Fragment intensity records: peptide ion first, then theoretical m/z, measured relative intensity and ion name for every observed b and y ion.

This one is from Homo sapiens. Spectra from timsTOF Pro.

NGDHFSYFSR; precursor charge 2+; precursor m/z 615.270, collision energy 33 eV
262.151 <0.183> [y2]
409.219 <0.148> [y3]
424.158 <0.392> [b4]
571.226 <0.220> [b5]
572.283 <0.300> [y4]
658.258 <0.064> [b6]
659.315 <1.000> [y5]
806.383 <0.602> [y6]
821.321 <0.051> [b7]
943.442 <0.152> [y7]
1058.469 <0.112> [y8]
1115.490 <0.024> [y9]

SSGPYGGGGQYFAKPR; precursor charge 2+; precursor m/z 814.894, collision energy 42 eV
232.093 <0.025> [b3]
272.172 <0.701> [y2]
329.146 <0.146> [b4]
400.267 <0.485> [y3]
471.304 <0.512> [y4]
492.209 <0.199> [b5]
549.230 <0.131> [b6]
606.252 <0.149> [b7]
618.372 <0.595> [y5]
663.273 <0.083> [b8]
720.295 <0.018> [b9]
781.436 <0.349> [y6]
848.353 <0.117> [b10]
909.494 <0.129> [y7]
966.516 <0.208> [y8]
1011.417 <0.118> [b11]
1023.537 <0.462> [y9]
1080.558 <0.521> [y10]
1137.580 <1.000> [y11]
1158.485 <0.043> [b12]
1229.522 <0.021> [b13]
1300.643 <0.217> [y12]
1357.617 <0.055> [b14]
1397.696 <0.018> [y13]
1454.670 <0.070> [b15]
1454.718 <0.047> [y14]

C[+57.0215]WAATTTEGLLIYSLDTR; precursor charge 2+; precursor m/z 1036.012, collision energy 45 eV
276.167 <0.412> [y2]
347.117 <1.000> [b2]
391.194 <0.505> [y3]
418.154 <0.381> [b3]
489.191 <0.835> [b4]
590.239 <0.670> [b5]
591.310 <0.629> [y5]
691.287 <0.639> [b6]
754.373 <0.587> [y6]
792.335 <0.505> [b7]
867.457 <0.103> [y7]
921.377 <0.247> [b8]
980.541 <0.680> [y8]
1091.483 <0.134> [b10]

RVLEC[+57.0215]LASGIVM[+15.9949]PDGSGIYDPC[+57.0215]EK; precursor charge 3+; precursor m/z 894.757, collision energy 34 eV
276.155 <0.054> [y2]
369.261 <0.390> [b3]
436.186 <0.244> [y3]
465.247 <0.351> [b8++]
493.758 <0.629> [b9++]
498.303 <0.254> [b4]
533.239 <0.537> [y4]
550.300 <1.000> [b10++]
599.834 <0.581> [b11++]
648.266 <0.181> [y5]
658.334 <0.141> [b5]
669.288 <0.542> [y12++]
673.352 <0.546> [b12++]
742.805 <0.273> [y13++]
771.418 <0.063> [b6]
779.392 <0.234> [b14++]
792.339 <0.244> [y14++]
807.903 <0.405> [b15++]
811.329 <0.322> [y6]
842.455 <0.375> [b7]
851.419 <0.263> [b16++]
879.929 <0.361> [b17++]
920.908 <0.190> [y17++]
929.487 <0.137> [b8]
936.471 <0.049> [b18++]
956.427 <0.249> [y18++]
981.435 <0.049> [y8]
986.509 <0.268> [b9]
1018.003 <0.342> [b19++]
1068.467 <0.205> [y9]
1075.516 <0.293> [b20++]
1099.593 <0.259> [b10]
1125.488 <0.254> [y10]
1157.505 <0.132> [y21++]
1198.661 <0.190> [b11]
1240.515 <0.200> [y11]
1337.568 <0.229> [y12]
1345.697 <0.156> [b12]
1484.603 <0.219> [y13]

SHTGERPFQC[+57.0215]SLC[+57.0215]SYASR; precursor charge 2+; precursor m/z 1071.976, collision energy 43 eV
326.146 <0.924> [b3]
668.311 <0.887> [b6]
856.398 <0.887> [y7]
943.430 <0.528> [y8]
1040.491 <1.000> [b9]
1103.461 <0.717> [y9]

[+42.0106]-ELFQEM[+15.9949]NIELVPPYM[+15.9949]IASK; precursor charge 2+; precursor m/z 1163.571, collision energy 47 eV
305.182 <1.000> [y3]
418.266 <0.500> [y4]
825.417 <0.238> [y7]
836.349 <0.354> [b6]
922.470 <0.308> [y8]
1021.539 <0.208> [y9]
1063.476 <0.492> [b8]
1134.623 <0.169> [y10]
1263.665 <0.185> [y11]
1305.603 <0.092> [b10]
1376.749 <0.077> [y12]

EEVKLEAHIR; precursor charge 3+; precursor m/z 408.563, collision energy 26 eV
213.135 <0.760> [y3++]
288.203 <0.590> [y2]
425.262 <0.520> [y3]
433.764 <0.800> [y7++]
496.299 <0.970> [y4]
625.342 <1.000> [y5]
738.426 <0.280> [y6]
866.521 <0.200> [y7]

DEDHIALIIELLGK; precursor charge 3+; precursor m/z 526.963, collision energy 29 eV
317.218 <0.541> [y3]
430.302 <0.711> [y4]
497.163 <0.511> [b4]
559.345 <0.504> [y5]
610.247 <1.000> [b5]
672.429 <0.696> [y6]
681.284 <0.511> [b6]
785.513 <0.541> [y7]
794.368 <0.422> [b7]
907.452 <0.156> [b8]

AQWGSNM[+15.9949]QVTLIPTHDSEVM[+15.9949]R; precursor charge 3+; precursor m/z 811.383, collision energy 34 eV
386.182 <0.471> [b3]
421.223 <0.118> [y3]
443.204 <0.445> [b4]
445.195 <0.655> [y7++]
495.719 <0.538> [y8++]
530.236 <0.521> [b5]
544.245 <1.000> [y9++]
550.265 <0.395> [y4]
600.788 <0.286> [y10++]
637.297 <0.177> [y5]
644.279 <0.882> [b6]
707.853 <0.681> [y12++]
752.324 <0.521> [y6]
757.388 <0.513> [y13++]
791.314 <0.336> [b7]
821.417 <0.361> [y14++]
889.383 <0.260> [y7]
919.373 <0.269> [b8]
951.956 <0.555> [y16++]
990.431 <0.344> [y8]
995.472 <0.420> [y17++]
1006.463 <0.496> [b18++]
1018.441 <0.260> [b9]
1023.983 <0.597> [y18++]
1087.484 <0.840> [y9]
1117.022 <0.613> [y19++]
1313.652 <0.092> [y11]
1345.657 <0.580> [b12]

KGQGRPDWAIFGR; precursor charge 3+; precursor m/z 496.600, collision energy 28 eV
232.140 <0.096> [y2]
314.182 <0.052> [b3]
370.196 <0.161> [b7++]
379.209 <0.216> [y3]
492.293 <0.087> [y4]
498.754 <0.087> [b9++]
527.305 <0.127> [b5]
555.296 <0.144> [b10++]
559.299 <0.192> [y9++]
563.330 <0.238> [y5]
587.809 <0.430> [y10++]
628.830 <0.103> [b11++]
651.839 <0.125> [y11++]
657.341 <0.041> [b12++]
680.349 <1.000> [y12++]
739.385 <0.018> [b7]
749.409 <0.203> [y6]
864.436 <0.089> [y7]
925.464 <0.020> [b8]
961.489 <0.341> [y8]
1109.585 <0.041> [b10]

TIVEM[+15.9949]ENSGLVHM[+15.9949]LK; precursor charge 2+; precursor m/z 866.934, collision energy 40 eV
215.139 <0.711> [b2]
260.197 <0.230> [y2]
314.207 <0.128> [b3]
407.232 <1.000> [y3]
443.250 <0.337> [b4]
544.291 <0.396> [y4]
590.285 <0.364> [b5]
643.360 <0.246> [y5]
719.328 <0.166> [b6]
756.444 <0.658> [y6]
813.465 <0.112> [y7]
833.371 <0.193> [b7]
900.497 <0.519> [y8]
920.403 <0.053> [b8]
977.424 <0.294> [b9]
1014.540 <0.337> [y9]
1090.509 <0.053> [b10]
1143.583 <0.053> [y10]
1189.577 <0.412> [b11]
1290.618 <0.219> [y11]
1419.661 <0.118> [y12]
1473.671 <0.059> [b13]
1518.729 <0.278> [y13]

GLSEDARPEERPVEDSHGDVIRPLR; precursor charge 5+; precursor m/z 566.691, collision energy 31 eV
288.203 <0.205> [y2]
377.258 <0.631> [y6++]
385.256 <0.398> [y3]
463.283 <0.912> [y8++]
478.228 <0.246> [b9++]
531.812 <0.597> [y9++]
541.357 <0.491> [y4]
575.328 <1.000> [y10++]
632.841 <0.292> [y11++]
669.326 <0.556> [b12++]
697.363 <0.719> [y12++]
729.353 <0.304> [b7]
746.897 <0.562> [y13++]
753.509 <0.532> [y6]
795.423 <0.187> [y14++]
840.895 <0.368> [b15++]
884.411 <0.339> [b16++]
925.558 <0.316> [y8]
981.451 <0.064> [b18++]
1088.499 <0.170> [b20++]

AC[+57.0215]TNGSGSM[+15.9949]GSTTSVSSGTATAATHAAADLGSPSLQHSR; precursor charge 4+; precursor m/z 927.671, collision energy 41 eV
412.722 <1.000> [y7++]
527.268 <0.296> [y4]
640.353 <0.488> [y5]
727.385 <0.384> [y6]
824.414 <0.384> [y16++]
824.437 <0.416> [y7]
859.932 <0.632> [y17++]
895.451 <0.376> [y18++]
911.469 <0.336> [y8]
945.974 <0.656> [y19++]
968.491 <0.472> [y9]
981.493 <0.224> [y20++]
1032.017 <0.400> [y21++]
1060.528 <0.680> [y22++]
1104.044 <0.536> [y23++]
1147.560 <0.624> [y24++]
1197.094 <0.344> [y25++]
1240.610 <0.440> [y26++]
1291.134 <0.080> [y27++]
1338.676 <0.496> [y13]